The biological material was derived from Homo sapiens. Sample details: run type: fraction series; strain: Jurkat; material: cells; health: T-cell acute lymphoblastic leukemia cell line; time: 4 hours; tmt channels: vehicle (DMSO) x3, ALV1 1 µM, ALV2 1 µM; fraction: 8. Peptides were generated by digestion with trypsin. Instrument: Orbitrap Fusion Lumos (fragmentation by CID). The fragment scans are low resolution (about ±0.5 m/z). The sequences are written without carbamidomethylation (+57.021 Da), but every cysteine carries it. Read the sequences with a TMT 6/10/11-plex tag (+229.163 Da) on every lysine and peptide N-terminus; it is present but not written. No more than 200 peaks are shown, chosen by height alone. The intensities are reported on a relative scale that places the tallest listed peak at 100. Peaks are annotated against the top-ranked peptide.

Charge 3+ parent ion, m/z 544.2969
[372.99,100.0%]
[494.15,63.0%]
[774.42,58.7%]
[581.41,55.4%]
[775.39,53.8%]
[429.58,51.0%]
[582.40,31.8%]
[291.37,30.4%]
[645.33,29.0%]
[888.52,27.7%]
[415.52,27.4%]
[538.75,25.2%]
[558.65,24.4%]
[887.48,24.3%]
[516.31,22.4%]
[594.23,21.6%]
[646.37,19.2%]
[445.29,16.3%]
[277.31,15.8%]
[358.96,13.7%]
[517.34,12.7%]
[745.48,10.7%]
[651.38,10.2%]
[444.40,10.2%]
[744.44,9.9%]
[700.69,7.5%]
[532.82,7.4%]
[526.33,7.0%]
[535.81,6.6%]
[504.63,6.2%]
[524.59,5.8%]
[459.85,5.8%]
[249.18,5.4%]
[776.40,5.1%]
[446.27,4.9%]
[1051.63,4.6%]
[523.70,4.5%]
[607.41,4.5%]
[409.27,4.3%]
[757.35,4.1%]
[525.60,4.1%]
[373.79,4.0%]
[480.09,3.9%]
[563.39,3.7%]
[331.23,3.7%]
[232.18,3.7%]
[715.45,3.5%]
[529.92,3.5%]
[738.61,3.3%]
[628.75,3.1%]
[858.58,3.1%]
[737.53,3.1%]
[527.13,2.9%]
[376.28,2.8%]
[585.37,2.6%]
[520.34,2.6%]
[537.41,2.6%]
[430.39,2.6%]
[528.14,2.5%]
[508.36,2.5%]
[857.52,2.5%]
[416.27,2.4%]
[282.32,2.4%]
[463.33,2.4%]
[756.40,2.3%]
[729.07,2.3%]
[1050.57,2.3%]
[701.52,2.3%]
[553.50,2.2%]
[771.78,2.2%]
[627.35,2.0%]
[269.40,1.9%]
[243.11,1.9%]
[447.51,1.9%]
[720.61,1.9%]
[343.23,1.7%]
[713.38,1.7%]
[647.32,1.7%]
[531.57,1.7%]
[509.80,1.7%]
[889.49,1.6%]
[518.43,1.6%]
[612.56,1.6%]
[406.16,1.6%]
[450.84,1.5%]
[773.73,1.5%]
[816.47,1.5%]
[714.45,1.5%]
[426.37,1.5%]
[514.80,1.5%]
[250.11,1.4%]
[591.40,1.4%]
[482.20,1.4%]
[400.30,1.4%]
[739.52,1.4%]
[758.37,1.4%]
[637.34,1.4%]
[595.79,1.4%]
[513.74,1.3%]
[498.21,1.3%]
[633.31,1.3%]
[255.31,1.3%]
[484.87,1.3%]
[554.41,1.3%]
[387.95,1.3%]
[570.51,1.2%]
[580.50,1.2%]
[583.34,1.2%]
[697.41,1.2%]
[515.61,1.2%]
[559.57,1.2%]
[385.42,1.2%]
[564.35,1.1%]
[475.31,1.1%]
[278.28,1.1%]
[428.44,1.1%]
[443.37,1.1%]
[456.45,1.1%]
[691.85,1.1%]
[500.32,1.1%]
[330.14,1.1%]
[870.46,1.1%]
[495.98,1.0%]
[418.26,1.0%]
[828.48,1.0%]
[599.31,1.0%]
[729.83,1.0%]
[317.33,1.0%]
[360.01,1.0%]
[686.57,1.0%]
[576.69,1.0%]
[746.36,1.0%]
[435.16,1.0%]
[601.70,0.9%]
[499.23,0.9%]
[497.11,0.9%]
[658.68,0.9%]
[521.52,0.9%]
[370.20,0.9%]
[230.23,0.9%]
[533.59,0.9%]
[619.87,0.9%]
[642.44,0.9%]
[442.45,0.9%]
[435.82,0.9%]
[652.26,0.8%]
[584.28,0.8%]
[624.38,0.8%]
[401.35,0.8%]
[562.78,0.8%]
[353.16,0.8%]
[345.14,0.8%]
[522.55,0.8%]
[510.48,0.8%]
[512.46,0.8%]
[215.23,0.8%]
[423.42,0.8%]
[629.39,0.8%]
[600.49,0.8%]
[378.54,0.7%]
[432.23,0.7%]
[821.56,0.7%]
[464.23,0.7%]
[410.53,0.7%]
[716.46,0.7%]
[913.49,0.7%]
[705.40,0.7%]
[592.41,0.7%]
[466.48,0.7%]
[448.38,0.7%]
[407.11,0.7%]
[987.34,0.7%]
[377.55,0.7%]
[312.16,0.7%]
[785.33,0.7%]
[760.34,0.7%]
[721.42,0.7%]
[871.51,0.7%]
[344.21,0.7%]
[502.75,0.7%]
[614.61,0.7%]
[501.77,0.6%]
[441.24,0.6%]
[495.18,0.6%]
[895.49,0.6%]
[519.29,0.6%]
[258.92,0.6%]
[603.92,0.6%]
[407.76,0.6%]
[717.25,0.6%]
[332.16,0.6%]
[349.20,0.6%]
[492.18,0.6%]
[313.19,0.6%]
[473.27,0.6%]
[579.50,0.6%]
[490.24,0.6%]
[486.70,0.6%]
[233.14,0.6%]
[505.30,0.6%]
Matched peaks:
mz,ion
232.18,y2+
331.23,y3+
445.29,y4+
516.31,y5+
645.33,y6+
774.42,y7+
887.48,y8+
1050.57,y9+
581.41,b3+
291.37,b3++
744.44,b4+
372.99,b4++
857.52,b5+
429.58,b5++
494.15,b6++
558.65,b7++
729.07,b11++
756.40,y7-H2O+
563.39,b3-H2O+
416.27,a2+
444.40,y8++ or b2+
594.23,y10++ or b8++
446.27,y4+ isotope
564.35,b3-H2O+ isotope
Candidate: LTHYIEEANVGR 0.99
Calculated monoisotopic mass: 1629.8678 Da; Precursor mass error: +0.7 ppm; Intensity explained: 51%; Protein match: DDB1- and CUL4-associated factor 10 (DCAF10, Q5QP82); Protein's organism: Homo sapiens; Observed mass: 1629.869 Da; Order taken from the database: L1-H3